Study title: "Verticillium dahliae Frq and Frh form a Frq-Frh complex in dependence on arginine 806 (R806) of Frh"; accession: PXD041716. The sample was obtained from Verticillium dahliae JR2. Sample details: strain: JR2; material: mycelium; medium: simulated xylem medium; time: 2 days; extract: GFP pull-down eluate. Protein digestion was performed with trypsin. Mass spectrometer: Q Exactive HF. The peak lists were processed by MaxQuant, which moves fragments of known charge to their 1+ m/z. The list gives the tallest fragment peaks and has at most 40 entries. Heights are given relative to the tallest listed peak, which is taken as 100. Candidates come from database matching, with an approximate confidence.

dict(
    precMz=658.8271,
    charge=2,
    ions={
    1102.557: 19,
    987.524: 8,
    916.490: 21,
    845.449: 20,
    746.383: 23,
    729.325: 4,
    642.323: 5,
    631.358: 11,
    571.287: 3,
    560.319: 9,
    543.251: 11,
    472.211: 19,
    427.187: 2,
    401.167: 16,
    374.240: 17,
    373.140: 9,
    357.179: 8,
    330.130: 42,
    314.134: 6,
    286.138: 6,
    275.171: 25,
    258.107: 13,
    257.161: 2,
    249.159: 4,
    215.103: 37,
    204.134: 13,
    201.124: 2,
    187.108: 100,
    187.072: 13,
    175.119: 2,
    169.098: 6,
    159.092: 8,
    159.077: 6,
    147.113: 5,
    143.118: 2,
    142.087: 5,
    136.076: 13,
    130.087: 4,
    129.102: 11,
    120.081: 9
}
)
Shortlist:
- DVDAAVDAWVAGK 99%
Formula: C58H89N15O20
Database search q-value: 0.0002
Source protein: Glycogen debranching enzyme (BJF96_g10097, A0A2J8D574)
Organism: Verticillium dahliae
Peak assignments:
129.102,y_1-H2O
130.087,y_1-NH3
147.113,y_1
159.077,internal-DA-CO
159.092,imm W
187.072,internal-DA
187.108,a_2
204.134,y_2
215.103,b_2
257.161,y_3-H2O
258.107,internal-DAA
275.171,y_3
286.138,internal-VDA
330.130,b_3
357.179,internal-VDAA
374.240,y_4
401.167,b_4
560.319,y_5
631.358,y_6
746.383,y_7
845.449,y_8
916.490,y_9
987.524,y_10
1102.557,y_11